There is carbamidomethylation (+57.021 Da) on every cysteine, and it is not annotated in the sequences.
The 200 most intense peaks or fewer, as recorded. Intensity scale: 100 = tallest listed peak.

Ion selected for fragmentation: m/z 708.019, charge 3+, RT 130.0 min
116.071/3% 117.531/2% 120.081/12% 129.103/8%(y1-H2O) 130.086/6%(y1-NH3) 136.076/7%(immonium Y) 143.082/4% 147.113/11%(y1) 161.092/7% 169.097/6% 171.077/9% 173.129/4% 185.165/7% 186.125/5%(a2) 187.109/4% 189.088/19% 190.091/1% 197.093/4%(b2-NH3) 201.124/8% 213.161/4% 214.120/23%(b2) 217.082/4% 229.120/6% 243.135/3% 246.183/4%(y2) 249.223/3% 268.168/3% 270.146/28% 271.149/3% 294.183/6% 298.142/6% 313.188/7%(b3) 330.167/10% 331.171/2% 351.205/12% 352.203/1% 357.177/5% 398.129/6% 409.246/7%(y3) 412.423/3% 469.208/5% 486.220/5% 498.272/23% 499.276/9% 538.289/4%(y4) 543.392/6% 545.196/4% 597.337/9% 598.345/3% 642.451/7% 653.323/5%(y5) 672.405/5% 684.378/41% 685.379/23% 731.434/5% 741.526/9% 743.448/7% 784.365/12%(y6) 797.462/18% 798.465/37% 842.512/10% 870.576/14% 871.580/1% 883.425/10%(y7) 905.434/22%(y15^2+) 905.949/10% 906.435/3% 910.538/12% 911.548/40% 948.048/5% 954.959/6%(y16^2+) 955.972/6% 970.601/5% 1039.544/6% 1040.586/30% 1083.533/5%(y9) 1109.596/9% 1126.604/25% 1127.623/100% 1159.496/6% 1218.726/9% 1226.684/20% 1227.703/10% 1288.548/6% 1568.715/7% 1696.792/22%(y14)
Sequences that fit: {"VNVIEGIYESLVMDEYVK plus a sodium ion in place of a proton (+21.982 Da), site not determined": 0.90}
Measured neutral mass: 2121.035 Da

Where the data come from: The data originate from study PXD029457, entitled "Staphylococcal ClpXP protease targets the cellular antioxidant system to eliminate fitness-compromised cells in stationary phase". The sample was prepared from Staphylococcus aureus. The enzyme used for digestion was trypsin. What were the spectra measured on? Orbitrap Fusion Lumos.